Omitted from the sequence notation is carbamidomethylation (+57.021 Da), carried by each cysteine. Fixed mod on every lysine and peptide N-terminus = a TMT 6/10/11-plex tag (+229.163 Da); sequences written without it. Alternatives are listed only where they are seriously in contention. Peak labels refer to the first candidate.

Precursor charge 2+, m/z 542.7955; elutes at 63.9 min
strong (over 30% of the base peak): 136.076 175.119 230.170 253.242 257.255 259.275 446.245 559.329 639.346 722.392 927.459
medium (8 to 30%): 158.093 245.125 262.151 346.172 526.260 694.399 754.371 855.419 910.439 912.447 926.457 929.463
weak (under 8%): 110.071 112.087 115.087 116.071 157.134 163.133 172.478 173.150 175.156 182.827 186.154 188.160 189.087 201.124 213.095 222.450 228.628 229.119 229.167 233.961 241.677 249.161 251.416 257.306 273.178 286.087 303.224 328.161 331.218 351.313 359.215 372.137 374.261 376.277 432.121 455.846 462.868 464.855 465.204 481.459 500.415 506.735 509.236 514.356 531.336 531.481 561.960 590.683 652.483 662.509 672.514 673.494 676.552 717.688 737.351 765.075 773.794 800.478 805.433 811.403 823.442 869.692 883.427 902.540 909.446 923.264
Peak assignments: y1 at 175.119, y2 at 262.151, y4 at 526.260, y5 at 639.346, y6 at 754.371, b1 at 331.218, b2 at 446.245, b3 at 559.329, b4 at 722.392, b5 at 823.442, y1-NH3 at 158.093, y2-NH3 at 245.125, y3-NH3 at 346.172, y4-NH3 at 509.236, y6-NH3 at 737.351, b5-H2O at 805.433, a1 at 303.224, a3 at 531.336, a4 at 694.399, immonium R-NH3 at 112.087, immonium Y at 136.076, whole tag at 230.170
Putative peptide: TDLYTSR, 0.99
Mods: only the fixed ones; Elemental formula: C44[13C]4H78N11[15N]O16; Monoisotopic mass: 1083.5763 Da; Precursor mass error: +0.1 ppm; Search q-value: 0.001; Protein match: Collagen, type VI, alpha (MGAL_10B022863, A0A8B6H779); Residues: 2163-2169; Precursor neutral mass: 1083.576 Da

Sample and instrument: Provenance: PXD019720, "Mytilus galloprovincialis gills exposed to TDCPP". The sample derives from Mytilus galloprovincialis. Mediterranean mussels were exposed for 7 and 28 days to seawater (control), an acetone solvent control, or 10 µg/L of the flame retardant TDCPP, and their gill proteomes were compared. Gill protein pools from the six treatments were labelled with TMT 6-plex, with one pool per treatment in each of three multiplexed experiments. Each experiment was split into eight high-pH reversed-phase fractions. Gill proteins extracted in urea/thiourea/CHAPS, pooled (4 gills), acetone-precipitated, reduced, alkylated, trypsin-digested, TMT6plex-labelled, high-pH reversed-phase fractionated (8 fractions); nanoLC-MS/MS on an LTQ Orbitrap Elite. Experimental condition: run type: fraction series; material: gills; mixed conditions: control, solvent control (acetone) and TDCPP 10 µg/L at 7 and 28 days; extract: high pH reversed-phase peptide fraction; fraction: fraction 3. Protease: trypsin. Source instrument: LTQ Orbitrap Elite.